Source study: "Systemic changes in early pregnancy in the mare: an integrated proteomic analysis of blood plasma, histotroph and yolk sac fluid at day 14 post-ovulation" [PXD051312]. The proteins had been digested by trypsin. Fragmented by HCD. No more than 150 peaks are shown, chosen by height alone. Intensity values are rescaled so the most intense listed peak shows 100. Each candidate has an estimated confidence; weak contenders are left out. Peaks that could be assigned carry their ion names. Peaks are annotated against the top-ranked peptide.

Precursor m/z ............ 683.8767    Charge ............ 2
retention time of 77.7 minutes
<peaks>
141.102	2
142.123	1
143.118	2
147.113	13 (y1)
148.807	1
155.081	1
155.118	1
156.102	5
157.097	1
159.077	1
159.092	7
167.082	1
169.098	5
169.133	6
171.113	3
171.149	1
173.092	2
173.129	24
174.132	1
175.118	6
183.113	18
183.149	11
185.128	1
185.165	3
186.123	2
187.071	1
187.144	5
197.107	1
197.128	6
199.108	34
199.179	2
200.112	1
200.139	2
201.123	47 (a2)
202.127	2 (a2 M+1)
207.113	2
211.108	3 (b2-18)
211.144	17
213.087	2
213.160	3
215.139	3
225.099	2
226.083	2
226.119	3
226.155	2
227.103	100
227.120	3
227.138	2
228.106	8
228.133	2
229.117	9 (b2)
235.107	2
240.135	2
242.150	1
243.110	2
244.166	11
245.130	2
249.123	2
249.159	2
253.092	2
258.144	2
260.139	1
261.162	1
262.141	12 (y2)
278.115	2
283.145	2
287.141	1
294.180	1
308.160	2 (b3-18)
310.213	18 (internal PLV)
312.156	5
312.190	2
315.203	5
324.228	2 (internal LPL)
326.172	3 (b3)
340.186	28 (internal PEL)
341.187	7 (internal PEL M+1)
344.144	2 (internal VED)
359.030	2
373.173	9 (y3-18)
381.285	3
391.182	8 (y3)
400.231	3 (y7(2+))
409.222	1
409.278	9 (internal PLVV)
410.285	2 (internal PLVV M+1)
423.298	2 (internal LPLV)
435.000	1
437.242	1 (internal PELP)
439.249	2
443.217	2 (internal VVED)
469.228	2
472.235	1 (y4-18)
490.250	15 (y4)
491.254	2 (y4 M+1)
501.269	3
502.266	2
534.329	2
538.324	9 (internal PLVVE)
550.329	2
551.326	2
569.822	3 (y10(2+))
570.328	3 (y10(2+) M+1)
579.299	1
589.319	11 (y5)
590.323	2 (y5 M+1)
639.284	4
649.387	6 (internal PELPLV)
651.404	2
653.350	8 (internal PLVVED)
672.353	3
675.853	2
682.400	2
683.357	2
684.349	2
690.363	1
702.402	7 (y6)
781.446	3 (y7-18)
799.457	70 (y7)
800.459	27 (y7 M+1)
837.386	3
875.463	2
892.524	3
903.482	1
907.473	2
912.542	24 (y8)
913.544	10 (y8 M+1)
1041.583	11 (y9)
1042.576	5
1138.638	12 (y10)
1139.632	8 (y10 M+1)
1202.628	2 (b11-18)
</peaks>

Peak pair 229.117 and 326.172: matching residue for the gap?
The interval measures 97.055 and matches proline (P), residue mass 97.053.

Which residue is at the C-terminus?
Lysine, i.e. K.

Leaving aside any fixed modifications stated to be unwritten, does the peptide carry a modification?
No, none.

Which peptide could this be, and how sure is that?
1. EVPELPLVVEDK | 99%

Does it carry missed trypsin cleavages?
The peptide contains none.

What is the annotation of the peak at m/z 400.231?
m/z 400.231 = y7(2+); the last 7 residues (PLVVEDK), charge 2+.

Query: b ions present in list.
b2 and b3.